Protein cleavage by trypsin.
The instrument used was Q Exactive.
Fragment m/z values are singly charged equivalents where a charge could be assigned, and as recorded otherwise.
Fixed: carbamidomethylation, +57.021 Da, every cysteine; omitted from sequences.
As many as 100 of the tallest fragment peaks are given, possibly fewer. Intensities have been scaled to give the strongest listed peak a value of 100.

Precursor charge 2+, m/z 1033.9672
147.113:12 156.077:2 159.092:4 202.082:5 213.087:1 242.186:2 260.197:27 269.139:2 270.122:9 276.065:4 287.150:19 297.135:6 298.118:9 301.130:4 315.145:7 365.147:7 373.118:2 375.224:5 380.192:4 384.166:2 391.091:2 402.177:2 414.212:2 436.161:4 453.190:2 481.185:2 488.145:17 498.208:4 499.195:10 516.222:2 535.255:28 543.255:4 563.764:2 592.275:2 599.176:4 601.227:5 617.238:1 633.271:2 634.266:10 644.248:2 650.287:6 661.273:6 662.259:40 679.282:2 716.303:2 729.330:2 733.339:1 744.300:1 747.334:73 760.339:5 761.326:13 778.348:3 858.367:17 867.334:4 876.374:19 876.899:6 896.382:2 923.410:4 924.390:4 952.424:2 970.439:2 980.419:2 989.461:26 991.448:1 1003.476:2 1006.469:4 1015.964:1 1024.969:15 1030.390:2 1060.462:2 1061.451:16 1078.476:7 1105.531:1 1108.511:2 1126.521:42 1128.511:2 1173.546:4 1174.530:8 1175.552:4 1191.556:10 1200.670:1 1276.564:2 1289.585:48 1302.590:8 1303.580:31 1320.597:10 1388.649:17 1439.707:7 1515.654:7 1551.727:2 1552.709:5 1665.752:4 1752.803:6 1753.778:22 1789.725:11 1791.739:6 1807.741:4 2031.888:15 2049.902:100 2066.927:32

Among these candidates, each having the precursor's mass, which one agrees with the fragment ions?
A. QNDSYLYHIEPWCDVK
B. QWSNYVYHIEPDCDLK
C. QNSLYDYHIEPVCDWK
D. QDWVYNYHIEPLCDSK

It is B, QWSNYVYHIEPDCDLK. Compare the matched b and y ions: 2 for A, 25 for B, 2 for C and 1 for D.

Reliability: 99%
Ion assignments: 147.113 [y1], 260.197 [y2], 375.224 [y3], 535.255 [y4], 650.287 [y5], 747.334 [y6], 876.374 [y7], 989.461 [y8], 1126.521 [y9], 563.764 [y9^2+], 1289.585 [y10], 1388.649 [y11], 1551.727 [y12], 1665.752 [y13], 1752.803 [y14], 876.899 [y14^2+], 315.145 [b2], 402.177 [b3], 516.222 [b4], 679.282 [b5], 778.348 [b6], 1078.476 [b8], 1191.556 [b9], 1320.597 [b10], 1807.741 [b14], 242.186 [y2-H2O], 729.330 [y6-H2O], 858.367 [y7-H2O], 1108.511 [y9-H2O], 297.135 [b2-H2O], 298.118 [b2-NH3], 384.166 [b3-H2O], 498.208 [b4-H2O], 499.195 [b4-NH3], 661.273 [b5-H2O], 662.259 [b5-NH3], 760.339 [b6-H2O], 761.326 [b6-NH3], 923.410 [b7-H2O], 924.390 [b7-NH3], 1060.462 [b8-H2O], 1061.451 [b8-NH3], 1173.546 [b9-H2O], 1174.530 [b9-NH3], 1302.590 [b10-H2O], 1303.580 [b10-NH3], 1515.654 [b12-NH3], 1789.725 [b14-H2O], 287.150 [a2], 1024.969 [p-H2O^2+], 2066.927 [p], 202.082 [int(SN)], 213.087 [int(PD)], 276.065 [int(DC)], 301.130 [int(YH)], 365.147 [int(SNY)], 373.118 [int(PDC)], 380.192 [int(HIE)], 391.091 [int(DCD)], 414.212 [int(YHI)], 488.145 [int(PDCD)], 543.255 [int(YHIE)], 601.227 [int(PDCDL)], 159.092 [imm. W]